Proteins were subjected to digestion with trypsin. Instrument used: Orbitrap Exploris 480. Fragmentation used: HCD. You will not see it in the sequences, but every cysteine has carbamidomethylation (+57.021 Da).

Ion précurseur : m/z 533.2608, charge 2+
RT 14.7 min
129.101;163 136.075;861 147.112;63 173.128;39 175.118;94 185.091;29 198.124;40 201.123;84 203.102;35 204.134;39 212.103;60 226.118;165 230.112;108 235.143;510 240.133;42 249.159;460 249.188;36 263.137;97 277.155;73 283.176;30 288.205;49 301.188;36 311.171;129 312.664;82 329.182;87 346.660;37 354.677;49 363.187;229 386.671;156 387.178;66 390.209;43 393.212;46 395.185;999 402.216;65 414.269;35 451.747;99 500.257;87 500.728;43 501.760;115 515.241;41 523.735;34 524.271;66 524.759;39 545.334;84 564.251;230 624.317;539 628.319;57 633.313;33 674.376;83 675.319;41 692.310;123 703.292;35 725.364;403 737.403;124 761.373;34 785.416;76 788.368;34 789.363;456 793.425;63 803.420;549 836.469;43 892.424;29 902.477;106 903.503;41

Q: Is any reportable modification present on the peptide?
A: Yes, this peptide carries oxidation on M7.

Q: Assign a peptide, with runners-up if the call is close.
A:
1. YLPQNAM(ox)GR	95%

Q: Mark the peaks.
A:
y1: 175.118
y5: 564.251
y6: 692.310
y6²⁺: 346.660
y7: 789.363
y7²⁺: 395.185
b2: 277.155
y5-CH4SO: 500.257
y7-CH4SO: 725.364
y7-CH4SO²⁺: 363.187
y7-NH3²⁺: 386.671
a2: 249.159
imm Y: 136.075

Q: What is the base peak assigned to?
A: The m/z 395.185 peak is y7²⁺, meaning the last 7 residues (PQNAMGR), charge 2+.

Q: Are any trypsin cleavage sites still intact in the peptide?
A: Zero.